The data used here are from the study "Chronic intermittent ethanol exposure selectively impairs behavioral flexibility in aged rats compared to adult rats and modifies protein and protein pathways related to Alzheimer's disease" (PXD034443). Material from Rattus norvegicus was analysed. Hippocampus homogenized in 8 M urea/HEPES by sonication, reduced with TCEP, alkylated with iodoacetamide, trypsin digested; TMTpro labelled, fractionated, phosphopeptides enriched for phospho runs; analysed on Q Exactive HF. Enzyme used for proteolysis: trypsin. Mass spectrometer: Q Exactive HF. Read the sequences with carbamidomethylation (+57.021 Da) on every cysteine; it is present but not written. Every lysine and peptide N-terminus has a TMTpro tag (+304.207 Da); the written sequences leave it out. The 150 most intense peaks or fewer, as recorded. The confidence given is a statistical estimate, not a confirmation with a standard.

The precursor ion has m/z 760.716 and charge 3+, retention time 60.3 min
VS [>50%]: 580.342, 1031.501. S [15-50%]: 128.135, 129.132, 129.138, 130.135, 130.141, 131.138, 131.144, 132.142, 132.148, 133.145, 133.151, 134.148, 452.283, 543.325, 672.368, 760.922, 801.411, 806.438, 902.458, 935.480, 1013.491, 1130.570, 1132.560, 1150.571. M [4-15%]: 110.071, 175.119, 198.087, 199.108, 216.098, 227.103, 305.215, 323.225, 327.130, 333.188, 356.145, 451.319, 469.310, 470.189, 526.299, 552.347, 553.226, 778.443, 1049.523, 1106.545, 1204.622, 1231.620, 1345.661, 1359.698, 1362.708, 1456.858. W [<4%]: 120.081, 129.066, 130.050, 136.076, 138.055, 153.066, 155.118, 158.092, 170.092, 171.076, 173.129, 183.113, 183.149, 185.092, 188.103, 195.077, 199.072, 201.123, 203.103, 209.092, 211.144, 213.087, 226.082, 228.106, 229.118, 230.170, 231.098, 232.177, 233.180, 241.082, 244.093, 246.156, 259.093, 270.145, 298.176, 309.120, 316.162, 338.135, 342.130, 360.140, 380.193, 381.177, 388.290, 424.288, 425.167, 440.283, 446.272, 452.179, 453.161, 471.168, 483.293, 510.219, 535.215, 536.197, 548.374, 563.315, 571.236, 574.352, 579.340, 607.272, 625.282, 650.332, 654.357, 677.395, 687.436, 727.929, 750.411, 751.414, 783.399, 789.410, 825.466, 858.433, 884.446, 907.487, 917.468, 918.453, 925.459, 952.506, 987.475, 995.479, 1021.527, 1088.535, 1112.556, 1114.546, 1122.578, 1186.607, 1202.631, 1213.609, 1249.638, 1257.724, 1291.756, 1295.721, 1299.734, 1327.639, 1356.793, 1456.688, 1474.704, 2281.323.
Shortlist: {"FQPEENTVETEEPLSAR": 0.99}
Mods: only the fixed ones | Theoretical neutral mass: 2279.1242 Da | Cleavages seen: 16 of 16 | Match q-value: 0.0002 | Source protein: GRAM domain containing 4 (Gramd4, A0ABK0L2H7) | Neutral mass: 2279.126 Da
Annotation:
580.342 b2
1031.501 y9
543.325 y5
902.458 y8
131.138 tag reporter
806.438 b4
1132.560 b7-H2O
132.142 tag reporter
935.480 b5
130.135 tag reporter
129.132 tag reporter
128.135 tag reporter
452.283 b1
134.148 tag reporter
130.141 tag reporter
133.145 tag reporter
131.144 tag reporter
129.138 tag reporter
672.368 y6
133.151 tag reporter
132.148 tag reporter
1130.570 y10
801.411 y7
1150.571 b7
1013.491 y9-H2O
227.103 int PE
356.145 int PEE
1049.523 b6
175.119 y1
552.347 a2
1231.620 y11
199.108 int PE-CO
526.299 y5-NH3
198.087 int NT-H2O
216.098 int NT
778.443 a4
470.189 int PEEN
305.215 cleaved tag
333.188 y3
1345.661 y12
173.129 int TV-CO
424.288 a1
907.487 a5
654.357 y6-H2O
231.098 int ET
1112.556 y10-H2O
201.123 int TV
246.156 y2
1327.639 y12-H2O
677.395 b3
259.093 int EE
338.135 int PEE-H2O
783.399 y7-H2O
120.081 F immonium
226.082 int EN-H2O
213.087 int ET-H2O
884.446 y8-H2O
183.149 int PL-CO
563.315 b2-NH3
316.162 y3-NH3
1213.609 y11-H2O
1456.688 y13-H2O
789.410 b4-NH3
1474.704 y13
241.082 int EE-H2O
446.272 y4
203.103 int ET-CO
229.118 int VE
342.130 int ETE-H2O
298.176 int PLS
360.140 int ETE
1249.638 b8
244.093 int EN
158.092 y1-NH3
571.236 int PEENT
211.144 int PL
209.092 int PE-H2O
188.103 int NT-CO
183.113 int TV-H2O
1122.578 a7
1021.527 a6
228.106 int PE isotope
918.453 b5-NH3
917.468 b5-H2O